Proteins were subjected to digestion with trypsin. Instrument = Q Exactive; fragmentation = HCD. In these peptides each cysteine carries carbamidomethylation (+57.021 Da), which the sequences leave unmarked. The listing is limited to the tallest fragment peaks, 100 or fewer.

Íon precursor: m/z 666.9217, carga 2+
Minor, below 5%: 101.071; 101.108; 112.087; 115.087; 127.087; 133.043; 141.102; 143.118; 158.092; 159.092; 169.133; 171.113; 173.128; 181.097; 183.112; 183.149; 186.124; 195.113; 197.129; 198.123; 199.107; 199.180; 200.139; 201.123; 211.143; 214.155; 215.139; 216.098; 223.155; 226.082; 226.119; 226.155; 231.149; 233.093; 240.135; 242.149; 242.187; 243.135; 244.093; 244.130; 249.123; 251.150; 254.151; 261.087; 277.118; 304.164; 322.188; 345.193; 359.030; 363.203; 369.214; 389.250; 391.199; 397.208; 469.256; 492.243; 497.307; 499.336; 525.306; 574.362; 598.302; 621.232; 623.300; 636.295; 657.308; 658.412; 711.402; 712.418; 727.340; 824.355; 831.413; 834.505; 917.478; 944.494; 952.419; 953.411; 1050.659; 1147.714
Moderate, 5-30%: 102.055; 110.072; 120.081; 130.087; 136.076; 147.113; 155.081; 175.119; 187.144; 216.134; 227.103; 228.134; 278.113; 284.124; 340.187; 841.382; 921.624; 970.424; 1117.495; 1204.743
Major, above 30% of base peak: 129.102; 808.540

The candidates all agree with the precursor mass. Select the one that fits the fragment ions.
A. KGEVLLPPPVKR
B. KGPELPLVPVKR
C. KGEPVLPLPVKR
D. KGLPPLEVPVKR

The answer is B. The number of matched b and y ions is 7 for A, 11 for B, 8 for C and 7 for D.

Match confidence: 0.99
Assigned peaks:
101.108: a(1)
102.055: immonium E
112.087: immonium R-17
158.092: y(1)-17
175.119: y(1)
186.124: b(2)
497.307: a(5)
499.336: y(4)
525.306: b(5)
574.362: y(10)^2
658.412: prec-17^2
808.540: y(7)
834.505: b(8)
921.624: y(8)
1050.659: y(9)
1147.714: y(10)
1204.743: y(11)